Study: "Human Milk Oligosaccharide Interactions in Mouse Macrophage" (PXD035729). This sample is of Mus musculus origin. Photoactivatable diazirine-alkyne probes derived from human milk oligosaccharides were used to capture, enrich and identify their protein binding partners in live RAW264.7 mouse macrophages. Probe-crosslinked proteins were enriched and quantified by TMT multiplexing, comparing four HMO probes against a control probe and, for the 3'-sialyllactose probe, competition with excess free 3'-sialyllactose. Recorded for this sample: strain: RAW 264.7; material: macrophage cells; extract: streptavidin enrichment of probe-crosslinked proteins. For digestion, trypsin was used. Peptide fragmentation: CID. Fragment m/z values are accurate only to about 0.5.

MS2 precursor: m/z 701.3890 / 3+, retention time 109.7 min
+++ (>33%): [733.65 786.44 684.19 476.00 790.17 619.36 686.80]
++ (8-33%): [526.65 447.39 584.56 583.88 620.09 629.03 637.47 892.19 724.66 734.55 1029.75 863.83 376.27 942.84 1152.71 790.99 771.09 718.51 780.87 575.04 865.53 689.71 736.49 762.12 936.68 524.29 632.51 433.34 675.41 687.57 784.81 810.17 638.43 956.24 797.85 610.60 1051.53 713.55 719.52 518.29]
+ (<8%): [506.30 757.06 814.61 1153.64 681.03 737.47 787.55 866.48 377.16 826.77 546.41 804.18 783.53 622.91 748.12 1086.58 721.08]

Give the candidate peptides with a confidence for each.
AFTGFIVEADTPGIHIGK[+229.1629], 99%

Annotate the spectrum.
y1 at 376.27; y2 at 433.34; y7(2+) at 476.00; b5-18 at 506.30; b5 at 524.29; b10(2+) or y8(2+) at 526.65; y3 at 546.41; y9(2+) at 583.88; y10(2+) or b6-18 at 619.36; y16(3+) at 629.03; b6 at 637.47; b6+i at 638.43; y11(2+) at 684.19; b7-18 at 718.51; b7-18+i at 719.52; y12(2+) at 733.65; b7 at 736.49; b7+i at 737.47; y13(2+) at 790.17; b16-18(2+) at 826.77; y14(2+) at 863.83; b8 at 865.53; b8+i at 866.48; y15(2+) at 892.19; b9 at 936.68; y16(2+) at 942.84; b10 at 1051.53; b11 at 1152.71; b11+i at 1153.64

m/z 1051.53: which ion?
At m/z 1051.53 the ion is b10, which denotes the first 10 residues (AFTGFIVEAD), charge 1+.

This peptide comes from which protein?
Medium-chain specific acyl-CoA dehydrogenase, mitochondrial (Acadm, P45952), residues 218 to 235.